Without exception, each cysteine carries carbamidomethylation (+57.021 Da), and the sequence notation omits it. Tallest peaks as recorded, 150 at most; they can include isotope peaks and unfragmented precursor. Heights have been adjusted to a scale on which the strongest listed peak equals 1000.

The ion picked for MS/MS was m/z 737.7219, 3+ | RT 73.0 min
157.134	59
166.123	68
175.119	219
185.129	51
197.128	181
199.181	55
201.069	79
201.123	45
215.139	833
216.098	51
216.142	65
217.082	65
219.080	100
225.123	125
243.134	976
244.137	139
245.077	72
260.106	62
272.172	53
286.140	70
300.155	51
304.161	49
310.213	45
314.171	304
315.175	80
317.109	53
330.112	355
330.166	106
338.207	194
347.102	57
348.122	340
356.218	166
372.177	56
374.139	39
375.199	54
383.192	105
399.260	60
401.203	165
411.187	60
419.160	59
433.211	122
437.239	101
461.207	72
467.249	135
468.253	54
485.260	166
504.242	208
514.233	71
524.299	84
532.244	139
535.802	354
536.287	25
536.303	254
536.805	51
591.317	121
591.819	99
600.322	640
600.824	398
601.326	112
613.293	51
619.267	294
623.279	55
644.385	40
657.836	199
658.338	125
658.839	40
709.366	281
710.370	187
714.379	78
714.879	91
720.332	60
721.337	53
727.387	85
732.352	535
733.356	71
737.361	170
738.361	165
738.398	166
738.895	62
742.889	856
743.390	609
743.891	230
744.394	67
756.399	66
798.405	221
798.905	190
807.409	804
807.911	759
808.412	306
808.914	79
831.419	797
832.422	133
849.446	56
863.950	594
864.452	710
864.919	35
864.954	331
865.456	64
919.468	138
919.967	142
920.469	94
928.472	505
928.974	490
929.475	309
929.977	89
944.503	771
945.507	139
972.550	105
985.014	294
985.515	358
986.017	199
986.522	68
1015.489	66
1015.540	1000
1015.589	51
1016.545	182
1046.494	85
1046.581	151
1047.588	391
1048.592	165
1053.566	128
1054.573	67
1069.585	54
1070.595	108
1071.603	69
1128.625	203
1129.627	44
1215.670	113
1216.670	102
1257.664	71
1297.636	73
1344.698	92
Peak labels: 157.134 int(AL-CO) | 175.119 y1 | 185.129 int(AL) | 201.123 int(TV) | 215.139 a2 | 216.142 a2 isotope | 217.082 int(DE-CO) | 225.123 b2-H2O | 243.134 b2 | 244.137 b2 isotope | 245.077 int(DE) | 286.140 int(GLD) | 300.155 int(IEG) | 304.161 y2 | 314.171 int(EAL) | 315.175 int(EAL) isotope | 330.166 int(TVE) | 338.207 b3-H2O | 356.218 b3 | 372.177 int(EIE) | 401.203 int(TVEA) | 467.249 b4-H2O | 468.253 b4-H2O isotope | 485.260 b4 | 535.802 y9++ | 536.303 y9++ isotope | 536.805 y9++ 2nd isotope | 591.317 y10-H2O++ | 591.819 y10-H2O++ isotope | 600.322 y10++ | 600.824 y10++ isotope | 601.326 y10++ 2nd isotope | 644.385 y5 | 657.836 y11++ | 658.338 y11++ isotope | 658.839 y11++ 2nd isotope | 714.379 y12++ | 714.879 y12++ isotope | 727.387 b6 | 742.889 y13++ | 743.390 y13++ isotope | 743.891 y13++ 2nd isotope | 744.394 y13++ 3rd isotope | 756.399 y6-NH3 | 798.405 y14-H2O++ | 798.905 y14-H2O++ isotope | 807.409 y14++ | 807.911 y14++ isotope | 808.412 y14++ 2nd isotope | 808.914 y14++ 3rd isotope | 863.950 y15++ | 864.452 y15++ isotope | 864.954 y15++ 2nd isotope | 865.456 y15++ 3rd isotope | 919.468 y16-H2O++ | 919.967 y16-H2O++ isotope | 920.469 y16-H2O++ 2nd isotope | 928.472 y16++ | 928.974 y16++ isotope | 929.475 y16++ 2nd isotope | 929.977 y16++ 3rd isotope | 985.014 y17++ | 985.515 y17++ isotope | 986.017 y17++ 2nd isotope | 986.522 y17++ 3rd isotope | 1053.566 y9-NH3 | 1054.573 y9-NH3 isotope | 1070.595 y9 | 1071.603 y9 isotope | 1297.636 y11-NH3
Rank 1: ELLEIEGLDEPTVEALRER
How sure: almost certain
Modified residues: none
Formula: C95H159N25O35
Explained intensity: 62%
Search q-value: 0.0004
Source protein: Transcription termination/antitermination protein NusA (nusA, P0AFF8)
Location: 391-409
Taxon: Escherichia coli

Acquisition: The material is from Escherichia coli. Anti-FLAG pulldown with TEV elution; sulfo-SDA crosslinking (50-1000 µM) with UV stimulation at 365 nm; LysC/trypsin digestion; Superdex peptide SEC fractionation; nanoLC on 50 cm EASY-Spray C18; Orbitrap Fusion Lumos DDA with HCD; xiSEARCH. Sample details: run type: fraction series; strain: K12; material: affinity pull-down eluate from cell lysate; genotype: SPA-tagged nusG; treatment: anti-FLAG pull-down, bait NusG; extract: sulfo-SDA crosslinked tryptic peptides, peptide size exclusion fraction; fraction: SEC fraction 10. The proteins underwent trypsin digestion. These spectra were measured on Orbitrap Fusion Lumos.